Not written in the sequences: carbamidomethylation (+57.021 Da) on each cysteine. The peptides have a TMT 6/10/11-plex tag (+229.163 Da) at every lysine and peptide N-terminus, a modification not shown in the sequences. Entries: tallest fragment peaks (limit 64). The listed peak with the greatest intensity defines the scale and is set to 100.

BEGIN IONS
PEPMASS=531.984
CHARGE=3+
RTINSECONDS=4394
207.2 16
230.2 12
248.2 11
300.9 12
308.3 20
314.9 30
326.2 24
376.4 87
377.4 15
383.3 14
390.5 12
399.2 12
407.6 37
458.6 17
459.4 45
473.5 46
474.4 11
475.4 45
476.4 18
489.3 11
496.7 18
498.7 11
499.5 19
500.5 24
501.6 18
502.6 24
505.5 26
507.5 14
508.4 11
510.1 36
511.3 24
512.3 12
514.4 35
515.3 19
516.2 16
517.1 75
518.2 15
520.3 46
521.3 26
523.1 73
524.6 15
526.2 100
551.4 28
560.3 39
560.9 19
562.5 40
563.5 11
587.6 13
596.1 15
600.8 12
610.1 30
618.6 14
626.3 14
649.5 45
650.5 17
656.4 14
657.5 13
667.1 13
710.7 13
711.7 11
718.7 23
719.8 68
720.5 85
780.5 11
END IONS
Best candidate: RIEVSMSSVK (high, 99%)
Bond coverage: 7 of 9
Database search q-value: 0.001
From protein: Galectin-3-binding protein (Lgals3bp, Q07797)
Location: 216-225
Order taken from the database: R1-I2, V4-S5
Explained peaks: 314.9 is b3 2+; 376.4 is y1; 377.4 is y1 M+1; 473.5 is b6 2+; 475.4 is y2; 476.4 is y2 M+1; 499.5 is b2; 517.1 is b7 2+; 526.2 is precursor-H2O 3+; 560.3 is b8 2+; 562.5 is y3; 563.5 is y3 M+1; 610.1 is b9 2+; 649.5 is y4; 650.5 is y4 M+1; 780.5 is y5

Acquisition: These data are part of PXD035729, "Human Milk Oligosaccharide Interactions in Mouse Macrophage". The sample analysed here came from Mus musculus. Live cells incubated with HMO probes (25 µM, 30 min), UV 365 nm crosslinked, lysed; CuAAC with biotin-PEG4-azide, streptavidin enrichment, on-bead trypsin digestion, TMT labeling, pooled; Orbitrap Fusion/Fusion Lumos LC-MS/MS. Sample conditions: strain: RAW 264.7; material: macrophage cells; extract: streptavidin enrichment of probe-crosslinked proteins. Proteins were proteolysed with trypsin. Dissociation method: CID. Low-resolution MS/MS; allow 0.5 m/z on fragment masses.